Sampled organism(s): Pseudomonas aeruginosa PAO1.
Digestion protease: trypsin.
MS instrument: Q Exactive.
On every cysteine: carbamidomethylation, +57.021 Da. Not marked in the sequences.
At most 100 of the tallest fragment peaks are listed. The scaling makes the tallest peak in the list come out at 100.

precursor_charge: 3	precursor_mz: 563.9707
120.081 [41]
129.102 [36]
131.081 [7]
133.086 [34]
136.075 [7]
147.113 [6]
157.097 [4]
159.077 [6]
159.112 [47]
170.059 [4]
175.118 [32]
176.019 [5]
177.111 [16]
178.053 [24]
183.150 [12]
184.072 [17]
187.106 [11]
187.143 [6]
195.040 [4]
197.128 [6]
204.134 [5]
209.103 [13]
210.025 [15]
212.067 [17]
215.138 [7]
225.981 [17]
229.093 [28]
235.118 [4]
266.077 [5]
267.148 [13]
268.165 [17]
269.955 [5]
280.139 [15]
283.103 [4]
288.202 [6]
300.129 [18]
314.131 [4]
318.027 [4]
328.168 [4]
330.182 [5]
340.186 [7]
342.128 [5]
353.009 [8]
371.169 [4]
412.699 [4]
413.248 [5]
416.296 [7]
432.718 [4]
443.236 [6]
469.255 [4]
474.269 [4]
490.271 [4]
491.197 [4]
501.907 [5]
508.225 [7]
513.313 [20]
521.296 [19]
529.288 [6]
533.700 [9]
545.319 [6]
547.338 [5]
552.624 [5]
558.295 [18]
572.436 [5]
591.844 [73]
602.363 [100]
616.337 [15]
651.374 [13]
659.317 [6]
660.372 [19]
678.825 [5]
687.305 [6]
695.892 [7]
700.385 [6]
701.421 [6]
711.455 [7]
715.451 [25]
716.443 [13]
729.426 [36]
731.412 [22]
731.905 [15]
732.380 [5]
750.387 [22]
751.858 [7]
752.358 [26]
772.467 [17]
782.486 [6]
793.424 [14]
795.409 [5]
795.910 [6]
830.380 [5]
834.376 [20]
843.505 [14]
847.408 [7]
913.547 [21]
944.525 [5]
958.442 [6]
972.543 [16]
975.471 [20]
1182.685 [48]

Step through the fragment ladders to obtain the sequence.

The neutral mass of the precursor (m/z 563.9707, 3+) is 1688.890 Da.

y series read C-terminus first; origin at water plus a proton (19.018):
y1 175.118: +156.100 = R
y2 288.202: +113.084 = L/I
y3 416.296: +128.094 = K
y(n) 602.363: +186.067 = perhaps W, or A + D, or E + G (order unknown)
y(n) 715.451: +113.088 = L/I
y(n) 843.505: +128.054 = Q
y(n) 972.543: +129.038 = E
y(n) 1182.685: +210.142 = perhaps L/I + P (order unknown)
Difference between MH+ and the last y ion: 507.21 = an open gap

b ions read from the N-terminal end; the starting point is a proton (1.007):
b2 229.093: +228.086 = perhaps M + P, or N + N (order unknown)
b3 300.129: +71.036 = A
b4 371.169: +71.040 = A
b5 508.225: +137.056 = H
b(n) 847.408: +339.183 = an open gap
b(n) 975.471: +128.063 = Q

From these steps alone: {228.086}AAH{210.142}EQL{186.067}KLR. Mass does not tell L from I, so L stands for either.

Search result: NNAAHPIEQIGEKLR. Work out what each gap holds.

- NN: calculated 228.086, observed 228.086
- PI: calculated 210.137, observed 210.142
- GE: calculated 186.064, observed 186.067
Peptide mass: 1688.896 Da (calculated).

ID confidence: 0.99
Identified fragments: 175.118 = y1, 212.067 = b2-NH3, 229.093 = b2, 280.139 = internal-AAH, 283.103 = b3-NH3, 288.202 = y2, 300.129 = b3, 340.186 = internal-PIE, 371.169 = b4, 413.248 = y7-H2O++, 416.296 = y3, 491.197 = b5-NH3, 508.225 = b5, 558.295 = precursor-NH3+++, 591.844 = y10++, 602.363 = y5, 651.374 = y11-H2O++, 660.372 = y11++, 695.892 = y12++, 715.451 = y6, 731.412 = y13++, 830.380 = b8-NH3, 843.505 = y7, 847.408 = b8, 958.442 = b9-NH3, 972.543 = y8, 975.471 = b9, 1182.685 = y10